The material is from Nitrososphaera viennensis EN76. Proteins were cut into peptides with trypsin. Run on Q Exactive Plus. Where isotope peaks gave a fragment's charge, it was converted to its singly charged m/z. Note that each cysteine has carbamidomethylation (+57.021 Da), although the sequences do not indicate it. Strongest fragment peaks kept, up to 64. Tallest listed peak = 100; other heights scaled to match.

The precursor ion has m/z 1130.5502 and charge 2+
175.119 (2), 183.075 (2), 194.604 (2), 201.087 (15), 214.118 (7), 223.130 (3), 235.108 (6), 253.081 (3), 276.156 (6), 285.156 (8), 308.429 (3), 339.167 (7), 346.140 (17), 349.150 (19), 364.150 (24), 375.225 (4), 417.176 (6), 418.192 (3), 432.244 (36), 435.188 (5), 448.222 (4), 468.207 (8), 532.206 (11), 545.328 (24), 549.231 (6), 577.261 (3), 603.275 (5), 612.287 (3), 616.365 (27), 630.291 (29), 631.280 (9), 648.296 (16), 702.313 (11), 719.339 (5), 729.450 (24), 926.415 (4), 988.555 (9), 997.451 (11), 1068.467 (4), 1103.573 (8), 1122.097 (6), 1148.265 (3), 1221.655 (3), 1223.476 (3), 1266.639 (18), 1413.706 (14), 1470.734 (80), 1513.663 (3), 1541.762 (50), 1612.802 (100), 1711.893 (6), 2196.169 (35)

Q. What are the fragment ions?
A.
mz,ion
276.156,y2 +EK
375.225,y3 +V
432.244,y4 +G
545.328,y5 +L
616.365,y6 +A
729.450,y7 +L
988.555,y9 +CV
1103.573,y10 +D
1266.639,y11 +Y
1413.706,y12 +F
1470.734,y13 +G
1541.762,y14 +A
1612.802,y15 +A
1711.893,y16 +V
201.087,b2 +EA
364.150,b3 +Y
435.188,b4 +A
549.231,b5 +N
648.296,b6 +V
719.339,b7 +A
183.075,b2-H2O
346.140,b3-H2O
417.176,b4-H2O
532.206,b5-NH3
630.291,b6-H2O
631.280,b6-NH3
702.313,b7-NH3
214.118,internal-NV
235.108,internal-AY
285.156,internal-ANV
349.150,internal-YAN
448.222,internal-YANV

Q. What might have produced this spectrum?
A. EAYANVAAGFYDCVLALGVEK 0.99

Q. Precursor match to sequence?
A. Calculated m/z: 1130.5514; error: -1.0 ppm.

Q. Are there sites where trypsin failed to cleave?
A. No, none.